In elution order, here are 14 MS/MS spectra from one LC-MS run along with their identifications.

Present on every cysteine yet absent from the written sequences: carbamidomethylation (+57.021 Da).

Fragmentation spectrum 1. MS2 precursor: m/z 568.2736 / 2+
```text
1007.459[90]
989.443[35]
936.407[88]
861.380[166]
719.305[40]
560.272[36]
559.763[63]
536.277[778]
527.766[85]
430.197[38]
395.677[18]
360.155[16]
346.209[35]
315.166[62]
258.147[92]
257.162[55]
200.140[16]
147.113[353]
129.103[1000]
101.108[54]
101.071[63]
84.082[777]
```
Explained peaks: y1-H2O (129.103), p-CH4SO++ (536.277), K-NH3 immonium (84.082), y1 (147.113), b9 (861.380), y2-NH3 (258.147), y10 (1007.459), y9 (936.407), Q immonium (101.071), p-NH3++ (559.763), b3 (315.166), y2-H2O (257.162), a1 (101.108), b7 (719.305), b4 (430.197), y3 (346.209), b10 (989.443), b8++ (395.677), b2 (200.140), b7++ (360.155)
Assignment: KADDAM(ox)AAAQK
Chance of being right: 0.99
Not ruled out: none in contention
Formula: C45H78N14O18S | Bonds covered: 8 of 10 | From protein: Major outer membrane lipoprotein (oprI, Q88KG8) | Residues whose order the peaks leave open: A5-A7

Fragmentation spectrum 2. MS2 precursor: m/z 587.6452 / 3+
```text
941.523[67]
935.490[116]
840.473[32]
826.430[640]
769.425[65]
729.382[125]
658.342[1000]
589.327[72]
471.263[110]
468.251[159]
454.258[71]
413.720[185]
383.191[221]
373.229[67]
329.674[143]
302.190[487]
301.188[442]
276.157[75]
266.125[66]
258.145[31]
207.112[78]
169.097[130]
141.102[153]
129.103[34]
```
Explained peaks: y6 (658.342), y8 (826.430), internal-PGID (383.191), y8++ (413.720), b8++ (468.251), internal-AP-CO (141.102), y6++ (329.674), internal-AP (169.097), y7 (729.382), b8 (935.490), y2 (276.157), b2 (266.125), y1-H2O (129.103), y2-H2O (258.145)
Assignment: HQKVLEEAPAPGIDEK
Chance of being right: 0.90
Not ruled out: none in contention
Formula: C77H125N21O26 | Bonds covered: 5 of 15 | From protein: Biotin carboxylase (accC, Q88QD6) | Residues whose order the peaks leave open: H1-Q2, K3-A8, P11-D14, E15-K16

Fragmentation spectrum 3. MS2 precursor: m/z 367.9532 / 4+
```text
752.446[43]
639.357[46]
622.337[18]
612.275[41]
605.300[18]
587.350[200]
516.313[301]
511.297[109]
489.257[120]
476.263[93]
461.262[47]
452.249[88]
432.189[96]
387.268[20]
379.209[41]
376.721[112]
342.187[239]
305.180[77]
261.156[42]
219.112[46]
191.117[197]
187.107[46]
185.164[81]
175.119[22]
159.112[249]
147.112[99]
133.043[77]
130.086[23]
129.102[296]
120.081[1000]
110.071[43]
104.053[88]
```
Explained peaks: y1-H2O (129.102), y6++ (376.721), y4 (511.297), y1 (147.112), b4 (432.189), M immonium (104.053), y8-NH3++ (461.262), y5 (639.357), H immonium (110.071), y6 (752.446), y2 (261.156), y1-NH3 (130.086), y5-NH3 (622.337)
Assignment: MKGDVSVIQHLNK
Chance of being right: 0.99
Not ruled out: none in contention
Formula: C63H109N19O19S | Bonds covered: 6 of 12 | From protein: Bacterioferritin (bfr-II, Q88NX1) | Residues whose order the peaks leave open: M1-D4, V5-V7, H10-L11

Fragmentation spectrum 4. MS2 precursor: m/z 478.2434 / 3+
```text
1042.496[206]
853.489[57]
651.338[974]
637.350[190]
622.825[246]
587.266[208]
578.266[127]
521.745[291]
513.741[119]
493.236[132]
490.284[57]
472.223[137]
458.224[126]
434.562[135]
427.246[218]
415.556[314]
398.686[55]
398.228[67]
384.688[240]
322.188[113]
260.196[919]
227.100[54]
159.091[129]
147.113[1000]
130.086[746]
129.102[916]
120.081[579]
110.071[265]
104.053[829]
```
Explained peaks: y1 (147.113), y10++ (651.338), y2 (260.196), y1-H2O (129.102), M immonium (104.053), y1-NH3 (130.086), F immonium (120.081), y9+++ (415.556), H immonium (110.071), y9++ (622.825), b9++ (587.266), y5 (637.350), b7++ (472.223), y10+++ (434.562), W immonium (159.091), b9-H2O++ (578.266), b8-H2O++ (513.741), y4 (490.284), b6++ (398.686)
Assignment: MGHRQWFTEIK
Chance of being right: 0.99
Not ruled out: none in contention
Formula: C65H97N19O16S | Bonds covered: 6 of 10 | From protein: Large ribosomal subunit protein bL21 (rplU, Q88Q10) | Residues whose order the peaks leave open: H3-W6, T8-E9

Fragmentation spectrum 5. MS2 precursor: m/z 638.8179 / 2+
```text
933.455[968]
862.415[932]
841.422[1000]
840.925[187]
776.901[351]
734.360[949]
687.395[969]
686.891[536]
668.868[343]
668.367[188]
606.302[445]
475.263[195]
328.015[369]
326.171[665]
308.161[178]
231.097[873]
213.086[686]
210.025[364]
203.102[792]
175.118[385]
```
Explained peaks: y8 (933.455), y6 (734.360), y7 (862.415), b2 (231.097), a2 (203.102), b2-H2O (213.086), b3-H2O (326.171), y5 (606.302), y1 (175.118), y4 (475.263)
Assignment: ETLAQQMNSVR
Chance of being right: 0.99
Not ruled out: none in contention
Formula: C51H89N17O19S | Bonds covered: 7 of 10 | From protein: DUF1513 domain-containing protein (PP_0908, Q88PE2) | Residues whose order the peaks leave open: E1-T2, N8-V10

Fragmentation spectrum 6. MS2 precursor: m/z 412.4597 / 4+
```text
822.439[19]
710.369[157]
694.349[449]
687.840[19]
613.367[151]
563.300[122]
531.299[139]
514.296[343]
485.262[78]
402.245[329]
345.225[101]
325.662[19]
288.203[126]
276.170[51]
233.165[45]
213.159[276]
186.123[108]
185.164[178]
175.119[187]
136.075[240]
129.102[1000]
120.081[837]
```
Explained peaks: F immonium (120.081), y6 (694.349), y4 (402.245), Y immonium (136.075), y1 (175.119), y2 (288.203), internal-GK (186.123), y3 (345.225), y8++ (485.262), internal-FK (276.170), y7 (822.439), y11++ (687.840)
Assignment: SGKEEFFKYEGGLR
Chance of being right: 0.99
Not ruled out: none in contention
Formula: C75H111N19O23 | Bonds covered: 8 of 13 | Residues whose order the peaks leave open: S1-K3, E4-F6, Y9-E10

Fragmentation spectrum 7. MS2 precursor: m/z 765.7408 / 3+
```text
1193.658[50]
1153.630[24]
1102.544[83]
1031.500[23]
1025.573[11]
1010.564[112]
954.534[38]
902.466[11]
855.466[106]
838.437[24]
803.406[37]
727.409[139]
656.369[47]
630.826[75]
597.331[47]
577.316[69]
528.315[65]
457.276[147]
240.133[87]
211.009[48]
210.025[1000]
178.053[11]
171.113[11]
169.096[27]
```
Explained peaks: y5 (457.276), y8 (727.409), y9 (855.466), internal-APA (240.133), b12 (1102.544), y6 (528.315), y13 (1193.658), y13++ (597.331), y7 (656.369), y10 (954.534), b9 (803.406), b2-NH3 (169.096), y9-NH3 (838.437), b11 (1031.500), b10 (902.466), y11 (1025.573)
Assignment: GKFGGDVAAVEAPAAVQAQAPAAAK
Chance of being right: 0.90
Not ruled out: none in contention
Formula: C101H163N29O32 | Bonds covered: 11 of 24 | From protein: Chemotaxis protein CheA (cheA, Q88EW4) | Residues whose order the peaks leave open: G1-A9, P13-A14, P21-K25

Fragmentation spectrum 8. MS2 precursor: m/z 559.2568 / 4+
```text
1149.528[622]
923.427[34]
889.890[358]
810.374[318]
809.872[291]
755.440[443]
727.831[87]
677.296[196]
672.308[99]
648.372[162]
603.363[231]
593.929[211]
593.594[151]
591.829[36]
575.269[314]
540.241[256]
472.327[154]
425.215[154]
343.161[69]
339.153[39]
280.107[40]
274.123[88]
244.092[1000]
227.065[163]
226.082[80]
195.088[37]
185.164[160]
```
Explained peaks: b2 (244.092), y9 (1149.528), y14++ (889.890), y13++ iso1 (810.374), y9++ (575.269), y13++ (809.872), y4 (540.241), y14+++ iso1 (593.929), y5 (677.296), b2-NH3 (227.065), y3 (425.215), y14+++ (593.594), y11++ (672.308), internal-LC (274.123), y12-NH3++ (727.831), b2-H2O (226.082), b3 (343.161), y5++ (339.153), internal-GH (195.088), y7 (923.427)
Assignment: DQVLCFQGHPEFVHDYSR
Chance of being right: 0.99
Not ruled out: none in contention
Formula: C99H140N28O30S | Bonds covered: 10 of 17 | From protein: Glutamine amidotransferase, class I (PP_1842, Q88LT5) | Residues whose order the peaks leave open: D1-Q2, F6-Q7, G8-H9, P10-E11, F12-V13, Y16-R18

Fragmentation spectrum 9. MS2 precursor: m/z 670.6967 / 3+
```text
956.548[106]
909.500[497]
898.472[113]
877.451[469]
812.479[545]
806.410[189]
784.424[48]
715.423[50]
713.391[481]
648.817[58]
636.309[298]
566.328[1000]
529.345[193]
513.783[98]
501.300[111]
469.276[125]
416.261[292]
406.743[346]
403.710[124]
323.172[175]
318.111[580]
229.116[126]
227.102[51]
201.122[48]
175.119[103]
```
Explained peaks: y7 (812.479), y7++ (406.743), y4 (416.261), y5 (529.345), b2 (229.116), y1 (175.119), y6 (715.423), a2 (201.122)
Assignment: IDAQIKGQAEGSPWIGLAR
Chance of being right: 0.90
Not ruled out: none in contention
Formula: C89H144N26O27 | Bonds covered: 6 of 18 | From protein: DNA polymerase III subunit delta (holA, Q88DM9) | Residues whose order the peaks leave open: I1-D2, A3-S12, G16-A18
Likely co-fragmented peptide: HNAEIAIGAYANAFPPQPK, charge 3, m/z 670.35; its peaks: y4 (469.276), y5 (566.328), b6 (636.309), b8 (806.410), b9 (877.451)

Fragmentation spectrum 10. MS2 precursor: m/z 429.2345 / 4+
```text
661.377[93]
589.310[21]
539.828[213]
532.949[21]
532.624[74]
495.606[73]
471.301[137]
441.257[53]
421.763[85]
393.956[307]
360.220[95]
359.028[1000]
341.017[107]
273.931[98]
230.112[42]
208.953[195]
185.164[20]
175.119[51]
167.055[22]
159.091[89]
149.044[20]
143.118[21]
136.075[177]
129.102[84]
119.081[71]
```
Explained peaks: y9++ (539.828), Y immonium (136.075), y8++ (471.301), y9+++ (360.220), y11++ (661.377), W immonium (159.091), y7++ (421.763), y12+++ (495.606), y11+++ (441.257), y1 (175.119), b2 (230.112)
Assignment: TQYGWHVLEVLGRR
Chance of being right: 0.90
Not ruled out: none in contention
Formula: C78H120N24O20 | Bonds covered: 6 of 13 | From protein: Chaperone SurA (surA, Q88QT4) | Residues whose order the peaks leave open: T1-Q2, G4-W5, L8-R13

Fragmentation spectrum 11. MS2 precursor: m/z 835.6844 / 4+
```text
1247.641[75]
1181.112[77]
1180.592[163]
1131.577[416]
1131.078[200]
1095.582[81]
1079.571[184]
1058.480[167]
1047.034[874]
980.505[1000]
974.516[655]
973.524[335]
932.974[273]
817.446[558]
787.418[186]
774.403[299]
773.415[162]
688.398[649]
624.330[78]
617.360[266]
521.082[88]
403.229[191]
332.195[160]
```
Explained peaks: y9 (980.505), b18++ (1047.034), y7 (688.398), y8 (817.446), b20++ iso1 (1131.577), b16++ (932.974), y6 (617.360), b20++ (1131.078), y4 (403.229), b14++ (787.418), y10 (1079.571), b21++ (1180.592), y3 (332.195), y12++ (624.330), y12 (1247.641)
Assignment: LFKEGSEVKEGQQLYQIDPAVYEATLANAK
Chance of being right: 0.90
Not ruled out: none in contention
Formula: C150H235N37O49 | Bonds covered: 10 of 29 | From protein: Probable efflux pump periplasmic linker TtgA (ttgA, Q88N30) | Residues whose order the peaks leave open: L1-L14, Y15-Q16, I17-D18, P19-A20, T25-L26, N28-K30

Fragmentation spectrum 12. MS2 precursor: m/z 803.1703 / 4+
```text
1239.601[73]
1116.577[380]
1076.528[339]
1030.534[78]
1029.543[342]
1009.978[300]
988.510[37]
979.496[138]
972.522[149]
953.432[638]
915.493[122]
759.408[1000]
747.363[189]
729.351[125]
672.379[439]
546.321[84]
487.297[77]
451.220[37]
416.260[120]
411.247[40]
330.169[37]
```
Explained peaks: y8 (759.408), y7 (672.379), y13 (1116.577), y12 (1029.543), y11 (972.522), y10 (915.493), y4 (416.260), y5 (487.297), b11-NH3 (1239.601), b4-NH3 (451.220)
Assignment: QPLELTESTEKFDIYVTVSGGGVSGQAGAIR
Chance of being right: 0.90
Not ruled out: none in contention
Formula: C140H225N37O49 | Bonds covered: 8 of 30 | From protein: Small ribosomal subunit protein uS9 (rpsI, A0A2S3WWQ1) | Residues whose order the peaks leave open: Q1-V18, G22-V23, G25-Q26, G28-R31

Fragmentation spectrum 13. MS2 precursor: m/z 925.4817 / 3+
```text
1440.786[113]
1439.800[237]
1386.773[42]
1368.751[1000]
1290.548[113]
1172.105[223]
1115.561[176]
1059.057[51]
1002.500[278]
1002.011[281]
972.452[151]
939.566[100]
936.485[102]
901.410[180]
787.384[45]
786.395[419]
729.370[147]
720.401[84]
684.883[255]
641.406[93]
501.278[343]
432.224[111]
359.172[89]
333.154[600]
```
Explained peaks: y13 (1368.751), b3 (333.154), y19++ (1002.011), y13++ (684.883), y14 (1439.800), y22++ (1172.105), y21++ (1115.561), b4 (432.224), y18++ (936.485), y6 (641.406), y14++ (720.401)
Assignment: GQFVINLMTEAMAPTNTLSNPAAVKR
Chance of being right: 0.90
Not ruled out: none in contention
Formula: C120H200N34O37S2 | Bonds covered: 8 of 25 | From protein: Poly(3-hydroxyalkanoate) polymerase 1 (phaA, Q88D25) | Residues whose order the peaks leave open: G1-F3, N6-L7, T9-M12, P14-N20, P21-R26
Likely co-fragmented peptide: NMITGAAQMDGAILVCSAADGPMPQTR, charge 3, m/z 926.10; its peaks: b3 (359.172), y4 (501.278), y6 (729.370), y7 (786.395), y9 (972.452), y12 (1290.548)

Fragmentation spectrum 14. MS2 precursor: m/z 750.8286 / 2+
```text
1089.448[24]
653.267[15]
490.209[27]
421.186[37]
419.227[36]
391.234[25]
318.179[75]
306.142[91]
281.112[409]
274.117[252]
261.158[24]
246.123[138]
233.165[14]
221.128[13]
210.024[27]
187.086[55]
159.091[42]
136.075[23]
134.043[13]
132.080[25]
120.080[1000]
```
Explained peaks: F immonium (120.080), y2 (281.112), b2 (274.117), a2 (246.123), internal-TFG (306.142), internal-FGL (318.179), W immonium (159.091), b3 (421.186), internal-TFGL (419.227), b4-H2O (490.209), internal-LF (261.158), b9-H2O (1089.448), Y immonium (136.075), b5-H2O (653.267), internal-LF-CO (233.165), y1 (134.043)
Assignment: SWFSYMTFGLFD
Chance of being right: 0.90
Not ruled out: none in contention
Formula: C74H93N13O19S | Bonds covered: 4 of 11 | From protein: Outer membrane protein assembly factor BamD (bamD, Q88Q73) | Residues whose order the peaks leave open: S1-W2, S4-L10

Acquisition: Organism: Pseudomonas putida KT2440. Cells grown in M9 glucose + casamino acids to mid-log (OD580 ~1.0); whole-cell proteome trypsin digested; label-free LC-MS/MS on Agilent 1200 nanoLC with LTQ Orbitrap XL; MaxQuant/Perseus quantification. Recorded for this sample: strain: PaW85 (KT2440 isogenic); material: whole cells; genotype: wild type; medium: M9 glucose + casamino acids; time: mid-log phase. The proteins were cleaved with trypsin. Instrument = LTQ Orbitrap XL.